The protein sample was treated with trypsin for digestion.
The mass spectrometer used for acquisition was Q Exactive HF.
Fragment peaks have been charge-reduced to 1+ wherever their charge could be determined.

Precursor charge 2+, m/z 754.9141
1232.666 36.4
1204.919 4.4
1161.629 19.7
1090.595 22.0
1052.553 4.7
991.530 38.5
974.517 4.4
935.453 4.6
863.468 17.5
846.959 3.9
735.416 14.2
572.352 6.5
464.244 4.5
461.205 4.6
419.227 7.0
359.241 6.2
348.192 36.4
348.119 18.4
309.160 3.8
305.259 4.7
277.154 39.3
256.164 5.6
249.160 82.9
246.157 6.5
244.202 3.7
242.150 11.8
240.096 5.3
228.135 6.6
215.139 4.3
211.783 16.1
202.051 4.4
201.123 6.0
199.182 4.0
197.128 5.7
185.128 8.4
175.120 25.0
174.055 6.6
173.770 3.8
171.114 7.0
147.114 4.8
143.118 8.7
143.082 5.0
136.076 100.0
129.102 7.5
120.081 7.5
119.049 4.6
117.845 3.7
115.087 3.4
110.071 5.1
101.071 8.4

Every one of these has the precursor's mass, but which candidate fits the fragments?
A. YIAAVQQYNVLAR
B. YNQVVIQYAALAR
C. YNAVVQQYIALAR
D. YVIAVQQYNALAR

YIAAVQQYNVLAR, listed as A.

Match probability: 0.99
Fragment ions:
immonium Q	101.071
internal-AA-CO	115.087
immonium Y	136.076
internal-AA	143.082
internal-AV-CO	143.118
internal-AV	171.114
y1	175.120
internal-IA	185.128
internal-VQ	228.135
internal-AAV	242.150
y2	246.157
a2	249.160
internal-IAA	256.164
b2	277.154
b3	348.192
y3	359.241
b4	419.227
y5	572.352
y6	735.416
y7	863.468
y8-NH3	974.517
y8	991.530
y9	1090.595
y10	1161.629
y11	1232.666